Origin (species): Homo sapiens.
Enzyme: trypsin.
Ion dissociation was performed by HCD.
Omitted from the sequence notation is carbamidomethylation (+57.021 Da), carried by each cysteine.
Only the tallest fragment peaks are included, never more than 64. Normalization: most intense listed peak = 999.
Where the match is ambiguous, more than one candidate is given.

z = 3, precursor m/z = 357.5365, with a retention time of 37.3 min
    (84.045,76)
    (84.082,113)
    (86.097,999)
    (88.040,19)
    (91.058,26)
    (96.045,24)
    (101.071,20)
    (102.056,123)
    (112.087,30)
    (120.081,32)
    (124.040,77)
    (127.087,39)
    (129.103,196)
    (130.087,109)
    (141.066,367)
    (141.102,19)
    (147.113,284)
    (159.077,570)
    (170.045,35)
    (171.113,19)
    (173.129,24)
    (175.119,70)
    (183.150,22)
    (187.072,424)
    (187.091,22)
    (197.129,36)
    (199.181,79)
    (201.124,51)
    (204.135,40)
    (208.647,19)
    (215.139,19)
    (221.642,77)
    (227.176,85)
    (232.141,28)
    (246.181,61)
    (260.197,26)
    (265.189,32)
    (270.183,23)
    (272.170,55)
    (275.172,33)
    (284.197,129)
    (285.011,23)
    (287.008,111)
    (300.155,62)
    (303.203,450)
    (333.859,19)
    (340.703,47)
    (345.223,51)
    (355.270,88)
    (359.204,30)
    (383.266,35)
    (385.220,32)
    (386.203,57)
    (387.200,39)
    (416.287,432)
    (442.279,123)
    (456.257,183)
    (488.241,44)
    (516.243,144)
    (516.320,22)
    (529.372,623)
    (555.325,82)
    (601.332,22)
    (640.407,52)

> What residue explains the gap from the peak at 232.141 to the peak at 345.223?
gap=113.082; residue=leucine or isoleucine (L/I); residue mass=113.084

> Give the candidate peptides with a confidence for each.
1. RTEELPLGR (confidence 0.98)

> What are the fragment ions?
84.045 (imm E-18), 86.097 (imm L/I), 102.056 (imm E), 112.087 (imm R-17), 175.119 (y1), 221.642 (y4^2+), 232.141 (y2), 345.223 (y3), 359.204 (a3), 387.200 (b3), 442.279 (y4), 516.243 (b4)